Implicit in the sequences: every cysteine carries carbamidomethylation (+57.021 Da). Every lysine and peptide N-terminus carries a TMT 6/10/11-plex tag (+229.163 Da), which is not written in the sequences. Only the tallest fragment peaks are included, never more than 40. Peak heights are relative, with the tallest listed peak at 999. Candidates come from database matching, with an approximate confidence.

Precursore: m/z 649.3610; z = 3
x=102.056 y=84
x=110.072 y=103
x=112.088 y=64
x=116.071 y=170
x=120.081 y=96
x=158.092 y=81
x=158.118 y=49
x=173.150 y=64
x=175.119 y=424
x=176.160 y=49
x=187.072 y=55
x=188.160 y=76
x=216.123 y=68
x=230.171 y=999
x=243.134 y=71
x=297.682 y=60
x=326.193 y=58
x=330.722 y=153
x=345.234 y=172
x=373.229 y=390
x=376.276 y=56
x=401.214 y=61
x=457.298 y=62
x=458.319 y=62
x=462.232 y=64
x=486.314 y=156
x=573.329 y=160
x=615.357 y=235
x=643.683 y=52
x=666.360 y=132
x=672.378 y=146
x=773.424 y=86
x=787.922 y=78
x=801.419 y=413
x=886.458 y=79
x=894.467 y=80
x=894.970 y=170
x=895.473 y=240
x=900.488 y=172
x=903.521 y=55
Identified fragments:
m/z 175.119: y(1) +R
m/z 330.722: y(3)++ +QK
m/z 903.521: y(5) +NE
m/z 573.329: y(7)++ +VE[Methyl]
m/z 666.360: y(9)++ +GE
m/z 373.229: b(1) +E[Methyl]
m/z 486.314: b(2) +L
m/z 615.357: b(3) +E
m/z 672.378: b(4) +G
m/z 801.419: b(5) +E
m/z 900.488: b(6) +V
m/z 158.092: y(1)-NH3
m/z 345.234: a(1)
m/z 458.319: a(2)
m/z 773.424: a(5)
m/z 643.683: prec-NH3+++
m/z 187.072: internal EG
m/z 243.134: internal LE
m/z 102.056: E immonium
m/z 112.088: R-NH3 immonium
m/z 230.171: tag ion
First choice: E[Methyl]LEGEVE[Methyl]NEQKR, probability 85%
Modified residues: methylation on E1 and methylation on E7; Chemical formula: C77[13C]8H142N20[15N]2O29; Calculated monoisotopic mass: 1945.0522 Da; Error: +4.6 ppm; Order not fixed by the main ion series: N8-E9, Q10-K11

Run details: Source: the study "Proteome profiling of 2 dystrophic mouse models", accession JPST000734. Material from Mus musculus was analysed. Experimental condition: strain: C57BL/6 background; material: tibialis anterior muscle; health: mixed: healthy and Duchenne muscular dystrophy models; time: 80 weeks of age; multiplexed genotypes: wild type, mdx, mdx52 (3 mice each); fraction: IEF fraction 70. Protease used: trypsin. The measurements used Q Exactive as the mass spectrometer and HCD for fragmentation.